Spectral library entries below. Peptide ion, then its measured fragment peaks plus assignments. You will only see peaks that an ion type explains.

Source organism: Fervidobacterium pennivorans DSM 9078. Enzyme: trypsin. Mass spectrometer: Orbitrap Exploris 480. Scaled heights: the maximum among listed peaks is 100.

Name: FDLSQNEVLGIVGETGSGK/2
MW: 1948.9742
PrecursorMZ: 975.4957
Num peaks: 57
120.081 25 imm F
129.102 8 y1-H2O+
130.087 3 y1-NH3+
147.112 5 y1+
186.124 3 y2-H2O+
201.124 9 LS internal
204.134 13 y2+
216.098 11 SQ internal
229.118 5 DL internal
235.107 8 a2+
243.109 4 QN internal
244.093 8 NE internal
263.103 35 b2+
270.182 4 VLG internal
291.167 9 y3+
311.173 4 LSQ-H2O internal
329.184 3 LSQ internal
343.161 9 NEV internal
348.188 25 y4+
372.150 6 QNE internal
376.186 14 b3+
383.267 3 VLGI internal
431.228 3 y5-H2O+
445.207 8 b4-H2O+
449.236 41 y5+
456.247 4 NEVL internal
459.183 9 SQNE internal
463.220 7 b4+
560.270 4 y6-H2O+
573.269 6 b5-H2O+
578.277 11 y6+
591.276 5 b5+
617.291 6 y7-H2O+
635.299 76 y7+
688.296 9 b6-NH3+
705.327 5 b6+
716.358 5 y8-H2O+
734.367 63 y8+
816.357 3 b7-H2O+
817.339 10 b7-NH3+
829.443 5 y9-H2O+
834.359 12 b7+
886.463 6 y10-H2O+
904.473 100 y10+
916.405 7 b8-NH3+
933.429 6 b8+
999.549 6 y11-H2O+
1017.557 81 y11+
1116.625 39 y12+
1227.651 5 y13-H2O+
1245.664 20 y13+
1341.696 3 y14-H2O+
1342.684 4 y14-NH3+
1359.712 28 y14+
1470.742 9 y15-NH3+
1487.777 6 y15+
1574.795 10 y16+
Posterior probability: 0.99

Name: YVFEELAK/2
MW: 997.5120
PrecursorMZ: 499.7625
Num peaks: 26
120.081 19 imm F
129.102 16 y1-H2O+
130.086 7 y1-NH3+
136.075 100 imm Y
147.113 11 y1+
185.129 1 LA internal
200.139 2 y2-H2O+
201.123 1 y2-NH3+
215.139 5 EL-CO internal
218.150 6 y2+
235.144 48 a2+
243.134 2 EL internal
249.124 3 FE-CO internal
259.093 2 EE internal
263.139 7 b2+
277.118 6 FE internal
331.234 5 y3+
372.175 1 EEL internal
406.160 11 FEE internal
442.265 1 y4-H2O+
460.277 5 y4+
491.251 1 precursor-NH3++
519.244 3 FEEL internal
589.319 5 y5+
736.386 28 y6+
835.458 5 y7+
Posterior probability: 0.99

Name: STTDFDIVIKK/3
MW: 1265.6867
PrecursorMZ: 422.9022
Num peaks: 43
120.081 57 imm F
129.102 100 y1-H2O+
130.086 22 y1-NH3+
147.113 30 y1+
161.092 66 a2+
171.076 37 b2-H2O+
175.108 11 TT-CO internal
185.092 5 TT-H2O internal
185.164 15 IV-CO internal
189.087 70 b2+
201.122 4 DI-CO internal
203.102 6 TT internal
213.159 10 IV internal
217.081 44 TD internal
229.118 5 DI internal
235.108 24 DF-CO internal
242.186 28 IK internal
244.184 10 y4++
257.197 9 y2-H2O+
263.102 20 DF internal
272.124 6 b3-H2O+
275.208 51 y2+
300.726 9 y5++
328.184 13 DIV internal
364.150 5 TDF internal
376.185 11 FDI internal
378.128 16 DFD internal
387.149 7 b4-H2O+
388.290 50 y3+
405.159 5 b4+
431.774 16 y7++
475.253 10 FDIV internal
479.179 13 TDFD internal
487.359 49 y4+
489.286 12 y8++
491.215 7 DFDI internal
539.810 10 y9++
600.445 27 y5+
649.246 7 b6-H2O+
667.260 4 b6+
715.469 40 y6+
862.539 38 y7+
977.558 17 y8+
Posterior probability: 0.99

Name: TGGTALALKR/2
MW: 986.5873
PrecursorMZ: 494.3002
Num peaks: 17
131.081 34 a2+
158.093 20 y1-NH3+
159.076 73 b2+
175.119 100 y1+
216.097 40 b3+
230.112 14 GTA internal
299.134 26 b4-H2O+
317.146 19 b4+
370.173 35 b5-H2O+
416.295 31 y3+
443.777 35 y9++
487.334 86 y4+
600.418 94 y5+
671.454 76 y6+
772.504 23 y7+
829.526 66 y8+
886.547 49 y9+
Posterior probability: 0.99

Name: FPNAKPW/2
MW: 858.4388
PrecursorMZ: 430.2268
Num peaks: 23
120.081 100 imm F
158.092 4 NA-CO internal
159.091 11 imm W
184.108 5 PN-CO internal
186.087 6 NA internal
200.139 7 AK internal
205.096 5 y1+
212.103 23 PN internal
217.133 13 a2+
226.156 2 KP internal
245.128 6 b2+
283.140 18 PNA internal
302.150 58 y2+
314.182 12 NAK internal
348.179 21 y6-NH3++
356.692 81 y6++
411.234 15 PNAK internal
501.281 11 y4+
508.286 2 PNAKP internal
558.308 1 b5+
598.300 3 y5-NH3+
615.324 26 y5+
712.374 9 y6+
Posterior probability: 0.95

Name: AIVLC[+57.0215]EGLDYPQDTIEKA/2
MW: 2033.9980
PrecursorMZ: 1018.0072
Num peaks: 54
133.043 12 imm C(cam)
136.076 4 imm Y
157.134 43 a2+
185.128 92 b2+
201.123 4 y2-NH3+
213.160 11 IV internal
218.150 20 y2+
226.118 7 PQ internal
240.134 14 EK-H2O internal
246.127 3 LC[+57.0215]-CO internal
258.144 5 EK internal
262.085 4 C[+57.0215]E-CO internal
274.122 13 LC[+57.0215] internal
284.197 98 b3+
290.081 12 C[+57.0215]E internal
329.182 9 y3-H2O+
341.145 17 PQD internal
347.102 13 C[+57.0215]EG internal
347.191 11 y3+
369.287 5 a4+
373.191 8 VLC[+57.0215] internal
397.281 15 b4+
403.164 7 LC[+57.0215]E internal
415.183 3 EGLD internal
442.193 12 PQDT internal
460.186 9 LC[+57.0215]EG internal
460.276 8 y4+
502.231 3 VLC[+57.0215]E internal
504.207 4 DYPQ internal
555.275 10 PQDTI internal
557.310 5 b5+
561.325 17 y5+
676.353 11 y6+
684.320 15 PQDTIE internal
686.359 4 b6+
743.375 8 b7+
804.408 3 y7+
883.448 6 y8-H2O+
901.462 100 y8+
971.490 6 b9+
1046.516 4 y9-H2O+
1064.527 48 y9+
1134.538 3 b10+
1161.533 3 y10-H2O+
1162.521 3 y10-NH3+
1179.553 32 y10+
1292.633 12 y11+
1331.653 4 y12-H2O+
1332.631 3 y12-NH3+
1349.657 44 y12+
1460.693 8 y13-H2O+
1478.706 24 y13+
1638.736 28 y14+
1751.820 11 y15+
Posterior probability: 0.99